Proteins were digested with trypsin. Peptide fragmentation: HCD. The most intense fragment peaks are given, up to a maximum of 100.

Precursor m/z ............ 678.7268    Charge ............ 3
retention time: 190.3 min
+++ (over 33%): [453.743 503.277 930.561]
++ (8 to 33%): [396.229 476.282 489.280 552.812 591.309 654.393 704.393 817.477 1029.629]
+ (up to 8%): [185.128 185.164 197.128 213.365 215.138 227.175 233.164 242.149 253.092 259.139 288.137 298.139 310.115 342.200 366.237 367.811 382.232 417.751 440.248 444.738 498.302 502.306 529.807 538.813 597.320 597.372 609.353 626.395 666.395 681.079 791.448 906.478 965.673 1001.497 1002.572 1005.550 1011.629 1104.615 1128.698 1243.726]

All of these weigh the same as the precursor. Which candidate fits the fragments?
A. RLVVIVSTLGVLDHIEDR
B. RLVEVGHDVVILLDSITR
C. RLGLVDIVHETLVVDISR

Best fit: B
For the b and y ions, the match counts are 0 for A, 20 for B and 2 for C.

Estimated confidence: very strong, 99%
Assigned peaks: 476.28 y4, 591.31 y5, 704.39 y6, 817.48 y7, 930.56 y8, 1029.63 y9, 1128.70 y10, 1243.73 y11, 498.30 b4, 597.37 b5, 654.39 b6, 791.45 b7, 396.23 b7^2, 906.48 b8, 453.74 b8^2, 1005.55 b9, 503.28 b9^2, 1104.62 b10, 552.81 b10^2, 609.35 b11^2, 259.14 y2-NH3, 444.74 b8-H2O^2, 626.40 a6, 197.13 internal-IT-H2O, 215.14 internal-IT, 227.18 internal-IL, 253.09 internal-HD, 310.12 internal-GHD, 342.20 internal-LVE